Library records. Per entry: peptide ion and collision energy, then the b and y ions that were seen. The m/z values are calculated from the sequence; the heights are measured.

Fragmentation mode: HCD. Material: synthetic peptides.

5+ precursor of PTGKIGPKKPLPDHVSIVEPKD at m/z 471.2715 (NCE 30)
134.045	3	y1
180.100	3	y3++
199.108	13	b2
244.621	6	y4++
262.140	16	y2
294.155	4	y5++
359.193	88	y3
373.241	27	b11+++
384.224	6	b4
390.242	3	b8++
443.934	6	b13+++
454.290	25	b9++
488.235	95	y4
489.621	81	b14+++
512.277	7	y9++
522.644	41	b15+++
551.654	100	b16+++
554.330	5	b6
559.358	8	b11++
587.304	32	y5
589.349	13	b17+++
618.317	21	y11++
665.398	8	b13++
700.388	8	y6
733.928	13	b14++
779.477	8	b8
783.462	6	b15++
787.420	18	y7
826.978	13	b16++
883.520	4	b17++
907.572	4	b9

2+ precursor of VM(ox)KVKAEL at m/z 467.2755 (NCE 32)
132.102	28	y1
247.111	19	b2
261.145	2	y2
332.182	3	y3
344.224	7	y6++
375.206	15	b3
401.728	20	b7++
417.741	64	y7++
460.277	40	y4
474.274	10	b4
559.345	35	y5
602.369	2	b5
673.407	6	b6
687.440	100	y6
802.449	6	b7
834.475	14	y7

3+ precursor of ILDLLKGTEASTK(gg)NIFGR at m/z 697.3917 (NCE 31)
175.119	15	y1
227.175	37	b2
232.140	36	y2
342.202	60	b3
379.209	60	y3
424.741	15	y6++
455.286	27	b4
475.264	26	y7++
492.293	23	y4
518.780	15	y8++
554.299	9	y9++
568.370	10	b5
606.336	86	y5
669.344	19	y11++
761.902	49	y13++
799.941	4	b14++
818.444	30	y14++
848.474	34	y6
854.535	8	b8
874.986	17	y15++
932.500	100	y16++
949.521	20	y7
958.528	6	b17++
983.577	11	b9
989.042	44	y17++
1036.553	27	y8
1054.614	13	b10
1107.591	12	y9
1236.633	6	y10
1242.694	4	b12
1337.681	5	y11
1394.702	15	y12

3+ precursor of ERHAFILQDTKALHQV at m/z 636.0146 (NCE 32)
118.086	6	y1
212.109	3	b3++
246.145	20	y2
247.627	9	b4++
286.151	12	b2
321.161	60	b5++
348.214	3	y6++
377.703	64	b6++
383.204	42	y3
398.737	11	y7++
423.210	10	b3
434.245	22	b7++
456.251	3	y8++
494.247	34	b4
496.288	10	y4
498.275	13	b8++
520.280	3	y9++
555.788	9	b9++
567.325	19	y5
576.822	7	y10++
606.312	7	b10++
641.315	100	b5
670.359	6	b11++
695.420	10	y6
705.878	14	b12++
754.399	91	b6
762.420	11	b13++
796.468	15	y7
830.950	59	b14++
867.484	42	b7
911.495	27	y8
995.542	7	b8
1039.553	17	y9
1110.569	24	b9
1152.637	10	y10
1211.617	4	b10

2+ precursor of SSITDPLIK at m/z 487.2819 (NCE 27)
147.113	10	y1
175.071	22	b2
260.197	6	y2
288.155	3	b3
389.203	4	b4
400.250	14	y7++
443.766	1	y8++
470.334	41	y4
585.361	17	y5
686.408	100	y6
799.492	41	y7
827.451	1	b8
886.524	3	y8

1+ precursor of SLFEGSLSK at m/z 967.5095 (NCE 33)
147.113	18	y1
201.123	57	b2
234.145	71	y2
347.229	48	y3
348.192	44	b3
434.261	52	y4
477.234	19	b4
491.282	100	y5
534.256	18	b5
620.325	54	y6
621.288	24	b6
734.372	5	b7
767.393	53	y7
821.404	4	b8
880.477	5	y8

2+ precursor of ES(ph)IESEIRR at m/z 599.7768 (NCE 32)
175.119	90	y1
287.177	8	y4++
330.693	100	y5++
395.214	30	y6++
444.304	32	y3
451.756	48	y7++
573.347	12	y4
660.379	31	y5
789.421	25	y6